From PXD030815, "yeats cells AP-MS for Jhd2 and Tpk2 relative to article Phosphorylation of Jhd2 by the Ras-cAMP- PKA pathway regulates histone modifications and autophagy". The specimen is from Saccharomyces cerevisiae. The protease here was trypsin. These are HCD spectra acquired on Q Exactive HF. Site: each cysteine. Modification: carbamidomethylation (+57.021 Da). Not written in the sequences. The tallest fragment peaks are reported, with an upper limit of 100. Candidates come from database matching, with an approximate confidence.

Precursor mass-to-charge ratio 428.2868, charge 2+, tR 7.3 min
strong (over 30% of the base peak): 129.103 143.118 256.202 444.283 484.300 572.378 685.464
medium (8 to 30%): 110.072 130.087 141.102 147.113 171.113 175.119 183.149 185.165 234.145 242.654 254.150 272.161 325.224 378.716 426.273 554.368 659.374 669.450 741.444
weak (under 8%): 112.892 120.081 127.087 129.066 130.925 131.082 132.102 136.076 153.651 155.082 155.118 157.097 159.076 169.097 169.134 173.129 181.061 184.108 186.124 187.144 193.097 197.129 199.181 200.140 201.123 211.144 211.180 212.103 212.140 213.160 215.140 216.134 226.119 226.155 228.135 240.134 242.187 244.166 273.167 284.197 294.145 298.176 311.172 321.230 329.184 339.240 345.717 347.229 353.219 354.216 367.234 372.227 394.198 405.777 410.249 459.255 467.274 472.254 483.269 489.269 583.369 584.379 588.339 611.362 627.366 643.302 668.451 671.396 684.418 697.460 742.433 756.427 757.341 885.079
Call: GIIKPISK [0.85] / GLIKSPIK [0.15]
More than one sequence is compatible with the scan.
PTMs: none
Monoisotopic mass: 854.5589 Da
Explained intensity: 45%
Backbone bonds with an ion: 6 of 7
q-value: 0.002
Measured neutral mass: 854.559 Da
Specificity: one end was not made by the enzyme
Stretches of unproven order: G1-I2
What each peak is under the best match: [(147.113, "y1 +K"), (234.145, "y2 +S"), (347.229, "y3 +I"), (444.283, "y4 +P"), (572.378, "y5 +K"), (685.464, "y6 +I"), (171.113, "b2 +GI"), (284.197, "b3 +I"), (129.103, "y1-H2O"), (130.087, "y1-NH3"), (216.134, "y2-H2O"), (426.273, "y4-H2O"), (554.368, "y5-H2O"), (143.118, "a2"), (256.202, "a3"), (298.176, "internal-PIS"), (339.240, "internal-IKP")]